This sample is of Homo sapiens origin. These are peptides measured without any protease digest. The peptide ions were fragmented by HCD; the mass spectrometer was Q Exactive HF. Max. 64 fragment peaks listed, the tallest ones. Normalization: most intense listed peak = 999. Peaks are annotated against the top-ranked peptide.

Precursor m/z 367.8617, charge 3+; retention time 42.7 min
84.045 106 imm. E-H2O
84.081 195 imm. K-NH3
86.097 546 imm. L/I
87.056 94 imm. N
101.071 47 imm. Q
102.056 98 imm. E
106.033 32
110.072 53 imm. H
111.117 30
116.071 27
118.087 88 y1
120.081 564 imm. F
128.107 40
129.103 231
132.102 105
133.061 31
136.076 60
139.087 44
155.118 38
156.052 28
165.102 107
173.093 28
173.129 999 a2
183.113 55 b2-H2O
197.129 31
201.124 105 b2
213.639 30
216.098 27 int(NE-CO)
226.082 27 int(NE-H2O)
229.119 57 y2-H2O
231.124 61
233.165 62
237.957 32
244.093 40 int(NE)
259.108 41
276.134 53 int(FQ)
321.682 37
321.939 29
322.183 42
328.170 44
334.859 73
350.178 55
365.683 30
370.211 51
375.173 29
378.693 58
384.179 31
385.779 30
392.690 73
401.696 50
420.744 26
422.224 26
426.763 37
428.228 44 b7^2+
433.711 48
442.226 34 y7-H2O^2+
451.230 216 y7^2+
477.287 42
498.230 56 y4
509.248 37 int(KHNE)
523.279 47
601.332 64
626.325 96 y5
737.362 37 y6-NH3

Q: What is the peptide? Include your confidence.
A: SLFQKHNEV
P(correct): 0.99

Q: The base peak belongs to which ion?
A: That peak, m/z 173.129, is a2: the first 2 residues (SL), charge 1+, minus CO.

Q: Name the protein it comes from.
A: Membrane progestin receptor beta (PAQR8, Q8TEZ7), residues 68 to 76.